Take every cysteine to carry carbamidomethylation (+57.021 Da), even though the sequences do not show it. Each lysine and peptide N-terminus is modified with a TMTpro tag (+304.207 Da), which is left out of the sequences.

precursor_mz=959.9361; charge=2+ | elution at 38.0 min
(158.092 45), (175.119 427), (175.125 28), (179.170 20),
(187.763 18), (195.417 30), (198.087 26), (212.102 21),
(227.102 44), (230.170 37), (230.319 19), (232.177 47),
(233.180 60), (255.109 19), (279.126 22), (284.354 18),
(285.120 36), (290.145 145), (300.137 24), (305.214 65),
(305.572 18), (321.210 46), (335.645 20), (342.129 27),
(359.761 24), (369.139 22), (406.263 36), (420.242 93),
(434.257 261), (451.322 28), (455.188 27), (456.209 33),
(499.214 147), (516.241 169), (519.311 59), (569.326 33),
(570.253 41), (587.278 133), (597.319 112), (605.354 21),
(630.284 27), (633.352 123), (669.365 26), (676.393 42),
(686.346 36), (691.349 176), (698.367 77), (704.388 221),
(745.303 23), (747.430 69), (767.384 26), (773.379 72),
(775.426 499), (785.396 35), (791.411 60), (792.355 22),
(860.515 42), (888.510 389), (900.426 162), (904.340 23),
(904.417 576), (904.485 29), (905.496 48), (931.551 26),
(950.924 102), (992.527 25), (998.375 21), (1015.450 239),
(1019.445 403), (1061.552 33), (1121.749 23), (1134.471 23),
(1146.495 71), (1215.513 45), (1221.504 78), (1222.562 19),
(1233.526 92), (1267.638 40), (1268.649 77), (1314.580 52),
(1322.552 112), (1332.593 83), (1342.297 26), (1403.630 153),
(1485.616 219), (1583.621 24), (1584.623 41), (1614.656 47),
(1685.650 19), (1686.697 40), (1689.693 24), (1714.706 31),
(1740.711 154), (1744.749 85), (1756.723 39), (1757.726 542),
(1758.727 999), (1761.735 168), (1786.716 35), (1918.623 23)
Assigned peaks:
- y1-NH3, 158.09
- y1, 175.12
- internal-PE, 227.10
- y2, 290.15
- whole tag, 305.21
- internal-PED, 342.13
- a1, 406.26
- b1, 434.26
- y4-NH3, 499.21
- y4, 516.24
- a2, 569.33
- y5-NH3, 570.25
- y5, 587.28
- b2, 597.32
- y6, 686.35
- b3, 698.37
- b4-H2O, 767.38
- y7, 773.38
- b4, 785.40
- b5, 900.43
- y8, 904.42
- precursor-H2O++, 950.92
- b6, 1015.45
- y9, 1019.45
- y10, 1134.47
- b7, 1146.50
- b8-H2O, 1215.51
- y11, 1221.50
- b8, 1233.53
- b9-H2O, 1314.58
- y12, 1322.55
- b9, 1332.59
- b10, 1403.63
- y13, 1485.62
- b13, 1744.75
Best hit: EYTSDDMSVAPEDR
Estimated confidence: high, 99%
PTMs: only the fixed ones; Explained intensity: 46%; Cleavages seen: 12 of 13; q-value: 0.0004; Precursor neutral mass: 1917.858 Da; Order not shown by the fragments: P11-E12

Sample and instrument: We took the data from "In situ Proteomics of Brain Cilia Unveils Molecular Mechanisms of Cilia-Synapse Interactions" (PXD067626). Organism: Mus musculus. Experimental condition: extract: streptavidin-enriched biotinylated proteins; fraction: fraction 1. The digesting enzyme was trypsin. Fragmented by HCD.